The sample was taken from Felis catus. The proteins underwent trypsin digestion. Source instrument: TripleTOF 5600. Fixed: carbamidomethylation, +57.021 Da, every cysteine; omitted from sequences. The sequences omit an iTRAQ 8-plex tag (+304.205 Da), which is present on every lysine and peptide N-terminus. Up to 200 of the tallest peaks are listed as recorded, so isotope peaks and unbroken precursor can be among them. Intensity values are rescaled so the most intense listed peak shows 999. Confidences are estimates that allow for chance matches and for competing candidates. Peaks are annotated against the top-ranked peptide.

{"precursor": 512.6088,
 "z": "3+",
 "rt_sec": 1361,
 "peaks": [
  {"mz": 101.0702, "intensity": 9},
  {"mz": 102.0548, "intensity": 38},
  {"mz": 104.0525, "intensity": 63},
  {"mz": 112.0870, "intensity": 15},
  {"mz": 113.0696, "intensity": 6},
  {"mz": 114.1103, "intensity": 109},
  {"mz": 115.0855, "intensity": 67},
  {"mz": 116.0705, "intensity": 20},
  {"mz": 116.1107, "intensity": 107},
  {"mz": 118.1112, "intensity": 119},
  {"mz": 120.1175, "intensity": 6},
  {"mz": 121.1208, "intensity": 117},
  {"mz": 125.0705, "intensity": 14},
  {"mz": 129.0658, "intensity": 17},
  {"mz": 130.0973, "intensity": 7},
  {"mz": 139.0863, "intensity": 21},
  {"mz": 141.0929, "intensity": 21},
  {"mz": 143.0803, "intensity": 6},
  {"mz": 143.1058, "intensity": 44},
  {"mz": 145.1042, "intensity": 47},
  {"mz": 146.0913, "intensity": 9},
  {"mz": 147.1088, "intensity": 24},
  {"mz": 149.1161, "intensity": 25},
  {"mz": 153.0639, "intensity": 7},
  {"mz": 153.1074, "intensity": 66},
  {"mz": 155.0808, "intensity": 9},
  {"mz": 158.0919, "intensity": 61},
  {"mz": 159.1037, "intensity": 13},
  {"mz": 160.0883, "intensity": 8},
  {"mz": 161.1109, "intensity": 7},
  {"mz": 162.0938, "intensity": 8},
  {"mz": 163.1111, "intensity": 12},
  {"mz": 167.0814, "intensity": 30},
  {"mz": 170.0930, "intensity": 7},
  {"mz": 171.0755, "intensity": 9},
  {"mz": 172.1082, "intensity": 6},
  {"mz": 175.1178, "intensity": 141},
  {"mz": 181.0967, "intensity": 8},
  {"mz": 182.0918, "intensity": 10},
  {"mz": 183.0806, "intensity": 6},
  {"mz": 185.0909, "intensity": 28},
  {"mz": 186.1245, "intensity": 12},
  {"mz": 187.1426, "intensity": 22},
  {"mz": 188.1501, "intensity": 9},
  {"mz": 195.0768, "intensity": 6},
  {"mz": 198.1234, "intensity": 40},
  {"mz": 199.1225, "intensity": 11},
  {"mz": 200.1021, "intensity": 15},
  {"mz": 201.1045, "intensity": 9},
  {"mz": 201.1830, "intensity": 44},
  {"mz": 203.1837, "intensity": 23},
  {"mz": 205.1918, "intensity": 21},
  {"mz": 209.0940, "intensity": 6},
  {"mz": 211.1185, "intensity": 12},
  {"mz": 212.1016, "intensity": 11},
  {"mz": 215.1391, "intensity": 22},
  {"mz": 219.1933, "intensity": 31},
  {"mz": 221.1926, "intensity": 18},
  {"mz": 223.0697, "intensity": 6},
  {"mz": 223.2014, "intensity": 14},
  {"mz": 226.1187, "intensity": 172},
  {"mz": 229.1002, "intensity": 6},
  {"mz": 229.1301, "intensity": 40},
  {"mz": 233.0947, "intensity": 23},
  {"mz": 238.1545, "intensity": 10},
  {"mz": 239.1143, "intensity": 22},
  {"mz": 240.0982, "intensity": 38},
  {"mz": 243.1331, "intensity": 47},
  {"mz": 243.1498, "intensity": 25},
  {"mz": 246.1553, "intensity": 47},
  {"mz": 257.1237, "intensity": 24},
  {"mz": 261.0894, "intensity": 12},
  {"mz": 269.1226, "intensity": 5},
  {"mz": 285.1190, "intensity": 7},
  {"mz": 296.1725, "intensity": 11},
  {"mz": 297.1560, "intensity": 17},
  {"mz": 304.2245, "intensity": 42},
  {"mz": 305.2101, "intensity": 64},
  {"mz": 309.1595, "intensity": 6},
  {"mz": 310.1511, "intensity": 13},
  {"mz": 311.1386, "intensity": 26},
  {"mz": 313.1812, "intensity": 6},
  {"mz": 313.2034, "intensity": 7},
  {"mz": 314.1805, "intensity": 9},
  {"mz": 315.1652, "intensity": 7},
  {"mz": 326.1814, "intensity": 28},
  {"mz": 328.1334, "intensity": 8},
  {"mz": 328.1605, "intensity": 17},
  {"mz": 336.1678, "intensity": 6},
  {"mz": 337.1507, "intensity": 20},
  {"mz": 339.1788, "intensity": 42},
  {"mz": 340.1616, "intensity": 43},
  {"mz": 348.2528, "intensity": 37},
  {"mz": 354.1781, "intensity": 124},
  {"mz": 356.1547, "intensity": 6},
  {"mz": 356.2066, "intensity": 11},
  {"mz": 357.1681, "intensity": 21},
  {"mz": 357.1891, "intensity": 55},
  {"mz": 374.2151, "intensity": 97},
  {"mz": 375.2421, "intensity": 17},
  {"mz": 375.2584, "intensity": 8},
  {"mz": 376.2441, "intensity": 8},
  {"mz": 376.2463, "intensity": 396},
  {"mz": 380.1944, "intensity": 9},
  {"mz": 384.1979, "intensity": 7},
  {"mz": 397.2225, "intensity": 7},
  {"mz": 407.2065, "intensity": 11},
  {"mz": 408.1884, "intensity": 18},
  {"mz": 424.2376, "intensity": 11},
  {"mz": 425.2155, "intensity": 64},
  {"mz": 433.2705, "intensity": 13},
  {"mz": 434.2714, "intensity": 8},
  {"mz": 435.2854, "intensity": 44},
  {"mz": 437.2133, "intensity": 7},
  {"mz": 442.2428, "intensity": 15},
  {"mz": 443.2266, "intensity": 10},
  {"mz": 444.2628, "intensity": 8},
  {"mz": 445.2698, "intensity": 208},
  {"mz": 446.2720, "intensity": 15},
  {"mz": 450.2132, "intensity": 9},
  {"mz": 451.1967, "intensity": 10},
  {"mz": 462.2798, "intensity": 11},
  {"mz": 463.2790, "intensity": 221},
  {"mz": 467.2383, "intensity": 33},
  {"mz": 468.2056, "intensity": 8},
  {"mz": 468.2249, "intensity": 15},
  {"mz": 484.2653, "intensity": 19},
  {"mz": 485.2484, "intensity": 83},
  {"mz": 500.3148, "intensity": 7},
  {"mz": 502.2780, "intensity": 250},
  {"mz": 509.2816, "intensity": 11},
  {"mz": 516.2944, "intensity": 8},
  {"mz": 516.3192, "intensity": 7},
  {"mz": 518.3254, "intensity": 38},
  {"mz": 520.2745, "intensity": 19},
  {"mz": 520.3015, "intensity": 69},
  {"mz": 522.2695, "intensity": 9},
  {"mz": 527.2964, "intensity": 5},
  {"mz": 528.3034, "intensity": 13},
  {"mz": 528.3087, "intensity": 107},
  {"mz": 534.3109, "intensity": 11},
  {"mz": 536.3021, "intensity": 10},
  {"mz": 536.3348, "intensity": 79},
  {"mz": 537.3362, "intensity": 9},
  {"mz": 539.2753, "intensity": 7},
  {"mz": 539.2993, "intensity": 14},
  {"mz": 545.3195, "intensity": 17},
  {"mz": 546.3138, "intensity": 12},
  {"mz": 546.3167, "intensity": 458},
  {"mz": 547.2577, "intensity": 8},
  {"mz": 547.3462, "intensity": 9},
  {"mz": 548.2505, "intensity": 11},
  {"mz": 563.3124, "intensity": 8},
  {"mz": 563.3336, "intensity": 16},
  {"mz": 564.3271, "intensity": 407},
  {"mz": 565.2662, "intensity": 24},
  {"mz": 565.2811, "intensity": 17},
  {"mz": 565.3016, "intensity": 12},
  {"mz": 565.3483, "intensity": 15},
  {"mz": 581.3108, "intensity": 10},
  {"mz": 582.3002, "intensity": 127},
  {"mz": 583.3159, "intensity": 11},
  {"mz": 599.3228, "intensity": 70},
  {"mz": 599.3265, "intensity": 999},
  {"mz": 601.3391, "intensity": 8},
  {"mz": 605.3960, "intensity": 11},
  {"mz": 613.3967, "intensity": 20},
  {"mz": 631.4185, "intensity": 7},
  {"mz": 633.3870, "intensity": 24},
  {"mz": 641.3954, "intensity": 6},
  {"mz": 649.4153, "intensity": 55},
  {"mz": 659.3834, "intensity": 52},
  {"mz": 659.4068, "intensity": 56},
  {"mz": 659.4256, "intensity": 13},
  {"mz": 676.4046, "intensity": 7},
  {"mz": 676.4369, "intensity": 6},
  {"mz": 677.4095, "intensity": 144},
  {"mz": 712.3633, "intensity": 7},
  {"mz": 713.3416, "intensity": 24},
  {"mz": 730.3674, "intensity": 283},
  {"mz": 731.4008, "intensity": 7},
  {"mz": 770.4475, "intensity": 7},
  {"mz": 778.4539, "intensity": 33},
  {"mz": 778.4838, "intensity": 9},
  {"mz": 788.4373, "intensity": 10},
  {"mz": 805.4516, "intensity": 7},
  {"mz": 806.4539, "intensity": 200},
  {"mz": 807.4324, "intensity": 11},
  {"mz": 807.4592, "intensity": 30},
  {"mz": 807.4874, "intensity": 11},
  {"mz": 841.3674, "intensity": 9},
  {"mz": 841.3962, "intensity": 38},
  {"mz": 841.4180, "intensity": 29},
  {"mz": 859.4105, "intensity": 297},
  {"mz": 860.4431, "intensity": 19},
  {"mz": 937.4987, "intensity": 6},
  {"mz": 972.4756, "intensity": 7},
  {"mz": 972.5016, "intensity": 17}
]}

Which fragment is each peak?
175.1178 is y1, 246.1553 is y2, 374.2151 is y3, 502.2780 is y4, 599.3265 is y5, 730.3674 is y6, 859.4105 is y7, 972.5016 is y8, 376.2463 is b1, 463.2790 is b2, 564.3271 is b3, 677.4095 is b4, 806.4539 is b5, 937.4987 is b6, 158.0919 is y1-NH3, 229.1301 is y2-NH3, 357.1891 is y3-NH3, 485.2484 is y4-NH3, 582.3002 is y5-NH3, 713.3416 is y6-NH3, 357.1681 is y6-NH3++, 841.3962 is y7-H2O, 445.2698 is b2-H2O, 546.3167 is b3-H2O, 659.4068 is b4-H2O, 788.4373 is b5-H2O, 348.2528 is a1, 435.2854 is a2, 536.3348 is a3, 649.4153 is a4, 778.4539 is a5, 172.1082 is int. QA-CO, 187.1426 is int. TI-CO, 198.1234 is int. PQ-CO, 200.1021 is int. QA, 201.1045 is int. MP-CO, 215.1391 is int. TI, 226.1187 is int. PQ, 229.1002 is int. MP, 233.0947 is int. EM-CO, 243.1331 is int. IE, 257.1237 is int. QQ, 261.0894 is int. EM, 328.1605 is int. QQA, 354.1781 is int. PQQ, 425.2155 is int. PQQA, 101.0702 is immonium Q, 102.0548 is immonium E, 104.0525 is immonium M, 112.0870 is immonium R-NH3, 305.2101 is intact tag, 114.1103 is tag reporter, 116.1107 is tag reporter, 118.1112 is tag reporter, 120.1175 is tag reporter, 121.1208 is tag reporter, 446.2720 is b2-H2O isotope, 537.3362 is a3 isotope, 807.4592 is b5 isotope

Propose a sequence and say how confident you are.
* ASTIEMPQQAR (99%)

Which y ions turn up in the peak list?
y1, y2, y3, y4, y5, y6, y7 and y8.

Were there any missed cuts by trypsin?
There are none.